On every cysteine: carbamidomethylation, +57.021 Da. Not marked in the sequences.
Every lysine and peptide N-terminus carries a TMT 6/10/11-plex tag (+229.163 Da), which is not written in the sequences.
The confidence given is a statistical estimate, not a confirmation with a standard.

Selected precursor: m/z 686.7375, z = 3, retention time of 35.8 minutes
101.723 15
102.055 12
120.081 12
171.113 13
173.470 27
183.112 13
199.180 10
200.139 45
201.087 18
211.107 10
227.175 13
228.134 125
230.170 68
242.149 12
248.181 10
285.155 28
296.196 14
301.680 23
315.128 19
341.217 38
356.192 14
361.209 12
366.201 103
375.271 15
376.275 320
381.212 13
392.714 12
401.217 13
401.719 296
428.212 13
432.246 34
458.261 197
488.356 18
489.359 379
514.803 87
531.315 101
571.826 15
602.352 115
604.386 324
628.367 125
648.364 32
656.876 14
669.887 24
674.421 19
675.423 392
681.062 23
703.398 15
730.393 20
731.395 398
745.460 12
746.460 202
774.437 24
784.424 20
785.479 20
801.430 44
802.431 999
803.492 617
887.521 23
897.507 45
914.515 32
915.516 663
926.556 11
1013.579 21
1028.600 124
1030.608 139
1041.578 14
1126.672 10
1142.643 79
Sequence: MAVAEALLNLGAADIK - very high, 99%
Modified residues: only the fixed ones | Error: -2.6 ppm | Intensity explained: 72% | Protein's organism: Chaetomium thermophilum
Peak assignments:
102.055 → immonium E
171.113 → internal-AV
199.180 → internal-LL-CO
200.139 → internal-LN-CO
201.087 → internal-AE
227.175 → internal-LL
228.134 → internal-LN
230.170 → intact tag
242.149 → internal-AVA
285.155 → internal-NLG
315.128 → internal-GAAD
341.217 → internal-LLN
356.192 → internal-NLGA
361.209 → b1
376.275 → y1
432.246 → b2
489.359 → y2
531.315 → b3
602.352 → b4
604.386 → y3
675.423 → y4
681.062 → parent-NH3(3+)
703.398 → a5
731.395 → b5
746.460 → y5
774.437 → a6
784.424 → b6-H2O
802.431 → b6
887.521 → a7
897.507 → b7-H2O
915.516 → b7
1013.579 → y8-NH3
1028.600 → b8
1030.608 → y8
1126.672 → y9-NH3
1142.643 → b9

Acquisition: Species sampled: Thermochaetoides thermophila. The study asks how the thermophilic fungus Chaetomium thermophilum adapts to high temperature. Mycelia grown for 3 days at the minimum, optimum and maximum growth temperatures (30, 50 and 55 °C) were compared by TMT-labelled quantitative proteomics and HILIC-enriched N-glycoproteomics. Experimental condition: strain: CGMCC 3.17990; material: mycelium; medium: CCM medium; time: 3 days growth; temperature: 30, 50 and 55 °C mixed in one TMT set; fraction: 18. The sample was digested using trypsin. The instrument was Q Exactive Plus, and the fragmentation method was HCD.